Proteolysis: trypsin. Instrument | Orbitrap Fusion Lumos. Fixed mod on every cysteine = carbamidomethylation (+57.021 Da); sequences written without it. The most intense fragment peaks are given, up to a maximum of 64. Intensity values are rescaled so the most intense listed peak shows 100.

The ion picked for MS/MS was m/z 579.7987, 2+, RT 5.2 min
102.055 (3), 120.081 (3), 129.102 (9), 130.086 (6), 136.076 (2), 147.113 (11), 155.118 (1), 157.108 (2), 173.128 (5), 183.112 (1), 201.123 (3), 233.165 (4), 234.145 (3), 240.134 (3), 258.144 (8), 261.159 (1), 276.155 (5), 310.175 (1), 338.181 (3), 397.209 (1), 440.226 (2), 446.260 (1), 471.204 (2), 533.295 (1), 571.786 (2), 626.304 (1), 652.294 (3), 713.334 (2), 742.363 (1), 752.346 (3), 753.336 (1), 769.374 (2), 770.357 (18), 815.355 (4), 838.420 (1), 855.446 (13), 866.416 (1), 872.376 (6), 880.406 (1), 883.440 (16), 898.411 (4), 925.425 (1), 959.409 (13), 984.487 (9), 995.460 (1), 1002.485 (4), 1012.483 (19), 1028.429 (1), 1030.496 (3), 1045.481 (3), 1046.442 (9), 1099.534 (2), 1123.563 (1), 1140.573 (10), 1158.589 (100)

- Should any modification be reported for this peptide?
  No modification to report.

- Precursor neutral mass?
  The value is 1157.583 Da, the product of (m/z − 1.00728) and 2.

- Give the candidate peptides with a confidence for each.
  RPGEWSGLEK
Estimated confidence: firm

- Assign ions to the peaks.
  147.11 → y_1+
276.16 → y_2+
446.26 → y_4+
533.30 → y_5+
1002.49 → y_9+
440.23 → b_4+
626.30 → b_5+
713.33 → b_6+
770.36 → b_7+
883.44 → b_8+
1012.48 → b_9+
129.10 → y_1-H2O+
130.09 → y_1-NH3+
258.14 → y_2-H2O+
752.35 → b_7-H2O+
753.34 → b_7-NH3+
866.42 → b_8-NH3+
995.46 → b_9-NH3+
742.36 → a_7+
855.45 → a_8+
984.49 → a_9+
1158.59 → parent+
102.06 → immonium E